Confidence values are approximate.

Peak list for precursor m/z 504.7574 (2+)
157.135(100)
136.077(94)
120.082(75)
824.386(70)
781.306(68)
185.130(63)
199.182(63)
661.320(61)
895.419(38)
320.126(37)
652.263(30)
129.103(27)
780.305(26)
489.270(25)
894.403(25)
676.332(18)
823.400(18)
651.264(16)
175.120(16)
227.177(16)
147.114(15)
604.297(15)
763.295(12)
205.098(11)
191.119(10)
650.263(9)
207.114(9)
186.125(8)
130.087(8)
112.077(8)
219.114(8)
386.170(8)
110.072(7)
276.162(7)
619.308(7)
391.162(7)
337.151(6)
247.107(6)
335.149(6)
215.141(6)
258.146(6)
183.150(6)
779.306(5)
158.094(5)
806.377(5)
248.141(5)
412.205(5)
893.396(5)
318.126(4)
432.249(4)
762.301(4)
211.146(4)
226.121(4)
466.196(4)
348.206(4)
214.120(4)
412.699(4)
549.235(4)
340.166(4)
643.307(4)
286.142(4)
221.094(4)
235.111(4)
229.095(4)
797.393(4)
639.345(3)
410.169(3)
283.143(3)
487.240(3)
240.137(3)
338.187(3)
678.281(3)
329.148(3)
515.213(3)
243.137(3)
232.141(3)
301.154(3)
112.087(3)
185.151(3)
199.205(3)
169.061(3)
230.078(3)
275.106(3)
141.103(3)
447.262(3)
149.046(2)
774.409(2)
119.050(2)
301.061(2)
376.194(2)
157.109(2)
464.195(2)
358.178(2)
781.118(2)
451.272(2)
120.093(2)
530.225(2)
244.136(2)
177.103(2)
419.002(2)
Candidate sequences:
  LAYGDGK[+42.0106]DK (0.90)
Modified residues: acetylation on K7; Formula: C44H69N11O16; Calculated monoisotopic mass: 1007.4924 Da; Mass error: +7.8 ppm; Explained intensity: 45%; Cleavages seen: 7 of 8; Precursor neutral mass: 1007.500 Da; Residues the ladder does not order: K7-D8
Matched peaks:
y1-H2O	129.103
y1-NH3	130.087
imm Y	136.077
y1	147.114
a2	157.135
b2	185.130
internal AY-CO	207.114
internal YG	221.094
internal GDG	230.078
internal AY	235.111
internal K[+42.0106]D-CO	258.146
internal K[+42.0106]D	286.142
y7 2+	412.699
y3	432.249
y4	489.270
y5	604.297
y6-H2O	643.307
y6	661.320
y7-H2O	806.377
y7	824.386
y8	895.419

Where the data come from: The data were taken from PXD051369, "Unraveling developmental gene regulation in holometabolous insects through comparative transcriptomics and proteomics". Species: Bombyx mori. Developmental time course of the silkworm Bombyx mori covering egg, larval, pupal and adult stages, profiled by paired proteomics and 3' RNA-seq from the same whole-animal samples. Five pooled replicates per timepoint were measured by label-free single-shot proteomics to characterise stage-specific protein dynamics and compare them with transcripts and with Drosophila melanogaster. Conditions of this sample: material: whole animal; time: egg, freshly laid (white); stage: egg. Protease: trypsin. Precursors were fragmented using HCD; instrument: Orbitrap Exploris 480.